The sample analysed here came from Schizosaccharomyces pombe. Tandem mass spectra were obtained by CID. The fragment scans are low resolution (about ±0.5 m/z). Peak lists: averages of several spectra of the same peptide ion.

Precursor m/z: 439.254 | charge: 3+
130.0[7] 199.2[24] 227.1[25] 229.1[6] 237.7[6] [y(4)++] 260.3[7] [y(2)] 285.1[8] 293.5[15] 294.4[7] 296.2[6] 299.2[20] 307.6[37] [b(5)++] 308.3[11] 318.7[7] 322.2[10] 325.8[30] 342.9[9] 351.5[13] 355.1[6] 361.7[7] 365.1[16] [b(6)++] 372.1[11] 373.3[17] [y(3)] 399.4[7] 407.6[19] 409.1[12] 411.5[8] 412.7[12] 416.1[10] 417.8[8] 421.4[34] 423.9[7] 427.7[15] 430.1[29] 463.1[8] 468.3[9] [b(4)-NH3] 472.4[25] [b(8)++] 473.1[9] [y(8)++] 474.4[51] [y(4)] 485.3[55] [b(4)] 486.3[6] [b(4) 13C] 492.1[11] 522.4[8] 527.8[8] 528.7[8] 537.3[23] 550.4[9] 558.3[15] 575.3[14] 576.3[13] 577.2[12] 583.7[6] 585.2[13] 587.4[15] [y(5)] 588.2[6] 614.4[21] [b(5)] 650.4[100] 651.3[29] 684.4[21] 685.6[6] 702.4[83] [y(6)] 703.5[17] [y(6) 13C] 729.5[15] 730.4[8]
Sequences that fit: {"KENLEDLTLLK": "99%"}
Formula: C58H102N14O20
Matched intensity: 34%
Bonds covered: 7 of 10
Order not shown by the fragments: K1-N3, L10-K11